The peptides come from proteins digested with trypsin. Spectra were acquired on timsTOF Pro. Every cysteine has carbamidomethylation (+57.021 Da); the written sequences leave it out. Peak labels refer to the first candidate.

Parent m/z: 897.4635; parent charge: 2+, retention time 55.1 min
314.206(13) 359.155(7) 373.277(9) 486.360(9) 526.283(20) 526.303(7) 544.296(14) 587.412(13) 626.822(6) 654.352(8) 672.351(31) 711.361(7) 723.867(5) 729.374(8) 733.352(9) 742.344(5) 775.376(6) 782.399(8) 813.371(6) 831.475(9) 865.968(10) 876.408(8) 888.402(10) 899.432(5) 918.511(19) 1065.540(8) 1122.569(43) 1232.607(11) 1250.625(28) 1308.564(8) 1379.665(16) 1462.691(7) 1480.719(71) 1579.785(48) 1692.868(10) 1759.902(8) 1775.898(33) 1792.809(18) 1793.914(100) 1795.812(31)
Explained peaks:
373.28	y3
486.36	y4
587.41	y5
831.48	y7
918.51	y8
1065.54	y9
1122.57	y10
1250.63	y11
1379.67	y12
1480.72	y13
1579.79	y14
1692.87	y15
314.21	b3
544.30	b5
672.35	b6
729.37	b7
876.41	b8
1308.56	b12
1232.61	y11-18
1462.69	y13-18
526.28	b5-18
654.35	b6-18
711.36	b7-18
1793.91	parent
359.16	internal TEQ
Sequence: TLVTEQGM(+15.99)SEDTIIIK, almost certain
Monoisotopic mass: 1792.9128 Da
Mass error: -0.2 ppm
Explained intensity: 76%
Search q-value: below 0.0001
Precursor neutral mass: 1792.912 Da
Order not shown by the fragments: E10-D11, I14-K16